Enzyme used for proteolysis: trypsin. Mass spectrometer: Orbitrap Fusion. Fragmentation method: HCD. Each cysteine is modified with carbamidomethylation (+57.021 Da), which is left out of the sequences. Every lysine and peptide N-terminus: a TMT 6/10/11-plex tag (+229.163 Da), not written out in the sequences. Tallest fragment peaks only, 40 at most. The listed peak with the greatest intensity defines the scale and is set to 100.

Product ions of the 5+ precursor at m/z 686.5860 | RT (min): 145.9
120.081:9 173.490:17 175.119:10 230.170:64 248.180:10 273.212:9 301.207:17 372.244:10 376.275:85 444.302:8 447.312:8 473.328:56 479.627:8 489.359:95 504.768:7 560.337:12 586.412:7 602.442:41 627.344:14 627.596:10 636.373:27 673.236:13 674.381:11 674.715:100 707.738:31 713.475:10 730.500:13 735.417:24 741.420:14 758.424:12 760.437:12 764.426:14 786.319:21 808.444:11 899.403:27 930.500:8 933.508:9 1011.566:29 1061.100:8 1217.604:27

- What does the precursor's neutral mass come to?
  3427.894 Da, the result of (m/z minus 1.00728) times 5.

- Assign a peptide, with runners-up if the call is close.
  1. EKSEFKLELDDVTSNM(ox)EQIIK | 0.99

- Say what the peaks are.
  - 120.081: imm F
- 230.170: cleaved tag
- 376.275: y1
- 479.627: b6+++
- 489.359: y2
- 560.337: b8+++
- 602.442: y3
- 636.373: b10+++
- 674.715: b11+++
- 707.738: b12+++
- 713.475: y4-NH3
- 730.500: y4
- 741.420: b13+++
- 808.444: b15+++
- 1011.566: b11++
- 1061.100: b12++

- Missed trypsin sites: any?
  2 altogether: after K2 and K6.

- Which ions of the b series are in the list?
  b6, b8, b10, b11, b12, b13 and b15.

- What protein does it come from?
  Myosin-7 (MYH7, P79293), residues 1220 to 1240; the same sequence is also encoded elsewhere (other genes: 17).